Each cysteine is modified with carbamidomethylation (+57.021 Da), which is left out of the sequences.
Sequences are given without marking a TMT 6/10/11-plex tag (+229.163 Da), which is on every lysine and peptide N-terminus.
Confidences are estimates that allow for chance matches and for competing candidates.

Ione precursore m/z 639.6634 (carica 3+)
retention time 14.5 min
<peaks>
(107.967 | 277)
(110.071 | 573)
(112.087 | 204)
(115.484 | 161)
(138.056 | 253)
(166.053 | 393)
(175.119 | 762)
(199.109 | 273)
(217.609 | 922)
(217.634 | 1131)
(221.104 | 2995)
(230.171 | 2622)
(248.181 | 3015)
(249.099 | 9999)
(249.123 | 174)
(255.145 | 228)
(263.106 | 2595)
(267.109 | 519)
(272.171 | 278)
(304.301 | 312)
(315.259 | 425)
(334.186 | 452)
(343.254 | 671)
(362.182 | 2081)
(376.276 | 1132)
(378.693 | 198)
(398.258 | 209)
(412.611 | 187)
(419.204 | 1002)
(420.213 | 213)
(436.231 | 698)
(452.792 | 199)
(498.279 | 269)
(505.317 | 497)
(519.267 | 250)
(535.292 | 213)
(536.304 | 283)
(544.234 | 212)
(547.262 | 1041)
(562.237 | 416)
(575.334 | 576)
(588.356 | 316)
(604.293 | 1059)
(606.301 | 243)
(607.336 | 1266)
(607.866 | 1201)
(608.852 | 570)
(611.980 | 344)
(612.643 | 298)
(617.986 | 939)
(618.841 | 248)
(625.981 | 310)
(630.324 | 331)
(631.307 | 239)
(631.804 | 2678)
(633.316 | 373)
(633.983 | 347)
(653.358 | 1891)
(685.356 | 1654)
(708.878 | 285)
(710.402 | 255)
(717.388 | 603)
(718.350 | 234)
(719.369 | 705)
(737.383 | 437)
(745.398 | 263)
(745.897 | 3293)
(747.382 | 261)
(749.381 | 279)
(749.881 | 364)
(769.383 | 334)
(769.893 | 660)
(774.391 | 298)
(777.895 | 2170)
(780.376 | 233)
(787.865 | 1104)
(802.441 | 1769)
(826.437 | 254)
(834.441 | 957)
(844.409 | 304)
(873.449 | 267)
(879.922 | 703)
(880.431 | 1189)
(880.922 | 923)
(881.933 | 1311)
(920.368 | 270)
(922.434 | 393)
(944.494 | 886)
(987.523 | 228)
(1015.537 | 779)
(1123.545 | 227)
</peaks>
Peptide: IHTEERPCECK (good)
Formula: C74[13C]8H135N21[15N]2O25S2; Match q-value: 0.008; Measured neutral mass: 1915.968 Da; Order not fixed by the main ion series: H2-E4, E5-R6, P7-E9
Identified fragments:
| m/z | ion |
|---|---|
| 376.276 | y1 |
| 536.304 | y2 |
| 922.434 | y5 |
| 604.293 | y7(2+) |
| 787.865 | y10(2+) |
| 343.254 | b1 |
| 710.402 | b4 |
| 498.279 | b6(2+) |
| 315.259 | a1 |
| 633.983 | p-17(3+) |
| 110.071 | imm(H) |
| 112.087 | imm(R-17) |
| 230.171 | cleaved tag |

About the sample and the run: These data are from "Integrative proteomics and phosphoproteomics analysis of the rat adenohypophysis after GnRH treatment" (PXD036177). This sample is of Rattus norvegicus origin. The sample: material: adenohypophysis; multiplexed conditions: negative control and GnRH (gonadorelin) treated. Protein digestion was performed with trypsin. Instrument = Q Exactive HF; fragmentation = HCD.